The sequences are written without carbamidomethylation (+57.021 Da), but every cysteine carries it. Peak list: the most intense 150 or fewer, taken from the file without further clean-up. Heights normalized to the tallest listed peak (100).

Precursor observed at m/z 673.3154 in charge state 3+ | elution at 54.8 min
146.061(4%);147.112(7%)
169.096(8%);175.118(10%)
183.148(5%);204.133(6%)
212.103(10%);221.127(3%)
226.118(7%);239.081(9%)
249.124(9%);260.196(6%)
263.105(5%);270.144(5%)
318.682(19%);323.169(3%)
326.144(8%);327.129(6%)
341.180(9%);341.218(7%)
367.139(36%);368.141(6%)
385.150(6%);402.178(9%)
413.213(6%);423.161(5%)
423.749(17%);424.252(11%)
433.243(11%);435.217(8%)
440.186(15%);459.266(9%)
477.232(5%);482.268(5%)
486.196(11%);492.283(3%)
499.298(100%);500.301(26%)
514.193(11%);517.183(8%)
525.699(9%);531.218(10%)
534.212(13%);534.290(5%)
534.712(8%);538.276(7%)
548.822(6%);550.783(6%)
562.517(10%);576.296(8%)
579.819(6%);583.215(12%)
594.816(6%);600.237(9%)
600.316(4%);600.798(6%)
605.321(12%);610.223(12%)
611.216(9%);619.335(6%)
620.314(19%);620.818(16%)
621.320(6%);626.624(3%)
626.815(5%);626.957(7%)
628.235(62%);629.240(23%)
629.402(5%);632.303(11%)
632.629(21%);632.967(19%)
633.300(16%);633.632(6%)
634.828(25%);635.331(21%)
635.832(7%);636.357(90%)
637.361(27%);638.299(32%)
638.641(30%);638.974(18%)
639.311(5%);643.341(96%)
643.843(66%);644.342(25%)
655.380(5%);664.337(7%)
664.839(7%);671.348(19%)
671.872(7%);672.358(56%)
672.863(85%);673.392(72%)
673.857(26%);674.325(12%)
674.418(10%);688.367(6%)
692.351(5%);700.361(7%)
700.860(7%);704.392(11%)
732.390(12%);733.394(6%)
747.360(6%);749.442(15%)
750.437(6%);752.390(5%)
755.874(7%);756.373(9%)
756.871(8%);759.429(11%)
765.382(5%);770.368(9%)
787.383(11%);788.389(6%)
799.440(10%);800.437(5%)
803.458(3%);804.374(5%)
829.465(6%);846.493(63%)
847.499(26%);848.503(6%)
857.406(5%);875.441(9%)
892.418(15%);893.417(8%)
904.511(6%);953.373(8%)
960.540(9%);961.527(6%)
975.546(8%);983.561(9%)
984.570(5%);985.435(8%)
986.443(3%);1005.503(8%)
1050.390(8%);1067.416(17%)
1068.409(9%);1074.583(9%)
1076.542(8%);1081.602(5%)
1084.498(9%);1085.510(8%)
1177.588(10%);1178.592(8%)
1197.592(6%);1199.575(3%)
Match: (carb)-Q(deam)WMENPNNNPIHPNLR
Estimated confidence: fair
Other contenders: (carb)-QWMEN(deam)PNNNPIHPNLR (speculative)
The site of the modification is ambiguous.
Protein: Aminopeptidase N (ANPEP, P15144) | Position in protein: 778-793 | Protein's organism: Homo sapiens | Precursor neutral mass: 2016.924 Da
Labelled peaks, taking the likeliest candidate: y4 499.298, y11^2+ 643.341, y5 636.357, y11^2+ isotope 643.843, y7 846.493, y5 isotope 637.361, y4 isotope 500.301, y7 isotope 847.499, y11^2+ 2nd isotope 644.342, y11-NH3^2+ 634.828, y11-NH3^2+ isotope 635.331, y5^2+ 318.682, y7^2+ 423.749, y6 749.442, internal NPNN 440.186, y7^2+ isotope 424.252, y1 175.118, y8 960.540, y9 1074.583, y13-NH3^2+ 756.373, y13-NH3^2+ isotope 756.871, internal NPN 326.144, y11-NH3^2+ 2nd isotope 635.832, y12^2+ 700.361, y13-H2O^2+ 755.874, y12^2+ isotope 700.860, y5-NH3 619.335, y10^2+ 594.816, y7 2nd isotope 848.503, y7-NH3 829.465, y4-NH3 482.268

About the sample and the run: Taxon: Homo sapiens. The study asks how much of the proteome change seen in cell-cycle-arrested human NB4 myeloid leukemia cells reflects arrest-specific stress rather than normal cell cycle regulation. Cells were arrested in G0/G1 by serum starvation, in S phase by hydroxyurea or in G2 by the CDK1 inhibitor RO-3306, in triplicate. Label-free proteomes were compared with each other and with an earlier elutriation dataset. Conditions of this sample: strain: NB4; material: cells; medium: RPMI-1640; method: label-free nanoLC-MS/MS, Q Exactive, Top10 HCD. Protein digestion was performed with trypsin. The data were collected using HCD fragmentation.